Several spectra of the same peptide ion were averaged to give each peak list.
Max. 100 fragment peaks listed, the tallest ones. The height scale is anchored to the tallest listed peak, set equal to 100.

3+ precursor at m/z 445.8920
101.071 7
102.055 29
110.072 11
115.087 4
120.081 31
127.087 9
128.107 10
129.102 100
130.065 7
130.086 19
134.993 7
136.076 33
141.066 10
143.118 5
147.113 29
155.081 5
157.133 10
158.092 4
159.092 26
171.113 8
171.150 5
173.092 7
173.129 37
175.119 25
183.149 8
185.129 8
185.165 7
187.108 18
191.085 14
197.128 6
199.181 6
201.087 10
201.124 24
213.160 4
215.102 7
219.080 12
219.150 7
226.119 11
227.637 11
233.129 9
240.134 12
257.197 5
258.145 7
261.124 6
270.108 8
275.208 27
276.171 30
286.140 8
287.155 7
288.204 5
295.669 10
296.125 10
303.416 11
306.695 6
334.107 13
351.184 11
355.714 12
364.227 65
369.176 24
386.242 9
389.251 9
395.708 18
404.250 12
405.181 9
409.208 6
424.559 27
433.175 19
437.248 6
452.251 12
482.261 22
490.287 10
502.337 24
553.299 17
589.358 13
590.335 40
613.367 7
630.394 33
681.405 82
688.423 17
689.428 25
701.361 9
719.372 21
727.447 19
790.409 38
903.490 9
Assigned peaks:
* 102.06 = imm E
* 129.10 = y(1)-H2O+
* 130.09 = y(1)-NH3+
* 147.11 = y(1)+
* 155.08 = b(2)-CH4SO+
* 159.09 = imm W
* 191.09 = a(2)+
* 219.08 = b(2)+
* 257.20 = y(2)-H2O+
* 270.11 = b(3)-CH4SO+
* 275.21 = y(2)+
* 286.14 = int ADV
* 287.16 = y(4)-NH3++
* 295.67 = y(4)++
* 334.11 = b(3)+
* 351.18 = y(5)-H2O++
* 369.18 = b(4)-CH4SO+
* 386.24 = y(3)-H2O+
* 395.71 = y(6)++
* 404.25 = y(3)+
* 405.18 = a(4)+
* 424.56 = prec-CH4SO+++
* 433.18 = b(4)+
* 452.25 = y(7)++
* 482.26 = b(5)-CH4SO+
* 553.30 = b(6)-CH4SO+
* 590.34 = y(4)+
* 701.36 = y(5)-H2O+
* 719.37 = y(5)+
* 790.41 = y(6)+
* 903.49 = y(7)+
Peptide: M(+15.99)ADVIAEWEKK (confidence 0.99)
Modifications: oxidation on M1
Matched intensity: 44%

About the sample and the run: The analysed material came from Escherichia coli. Acquired with HCD fragmentation.